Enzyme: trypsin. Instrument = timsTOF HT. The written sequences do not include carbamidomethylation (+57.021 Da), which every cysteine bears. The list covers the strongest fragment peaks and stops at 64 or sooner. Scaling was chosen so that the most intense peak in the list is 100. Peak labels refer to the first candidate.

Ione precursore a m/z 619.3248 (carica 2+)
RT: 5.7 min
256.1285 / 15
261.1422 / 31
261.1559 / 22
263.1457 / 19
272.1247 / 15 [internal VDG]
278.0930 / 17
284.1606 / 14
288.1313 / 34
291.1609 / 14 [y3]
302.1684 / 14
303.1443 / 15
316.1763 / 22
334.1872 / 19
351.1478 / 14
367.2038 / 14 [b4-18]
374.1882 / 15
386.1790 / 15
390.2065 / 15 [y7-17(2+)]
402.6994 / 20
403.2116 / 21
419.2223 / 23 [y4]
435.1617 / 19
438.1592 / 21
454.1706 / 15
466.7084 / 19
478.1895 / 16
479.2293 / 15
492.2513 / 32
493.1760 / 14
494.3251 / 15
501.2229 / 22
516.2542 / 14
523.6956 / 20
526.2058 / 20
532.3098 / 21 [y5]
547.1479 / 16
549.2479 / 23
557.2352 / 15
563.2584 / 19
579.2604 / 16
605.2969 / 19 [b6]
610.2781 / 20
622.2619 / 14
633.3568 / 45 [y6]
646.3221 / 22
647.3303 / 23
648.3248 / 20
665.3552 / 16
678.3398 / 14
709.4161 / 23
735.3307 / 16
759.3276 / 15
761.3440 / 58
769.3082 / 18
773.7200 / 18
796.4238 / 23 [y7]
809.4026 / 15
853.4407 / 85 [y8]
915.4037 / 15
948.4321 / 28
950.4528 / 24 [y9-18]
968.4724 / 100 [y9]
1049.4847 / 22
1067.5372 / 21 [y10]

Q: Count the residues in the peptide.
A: Residue count: 12.

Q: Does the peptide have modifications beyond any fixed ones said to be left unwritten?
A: No, nothing to report.

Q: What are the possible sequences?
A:
- GIVDGYTIQGSK [99%]

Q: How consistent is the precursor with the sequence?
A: The theoretical value, m/z 619.3248, yields a relative error of 0.0 ppm.

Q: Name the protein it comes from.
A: Endoglucanase A (celA, A3DC29), residues 316 to 327.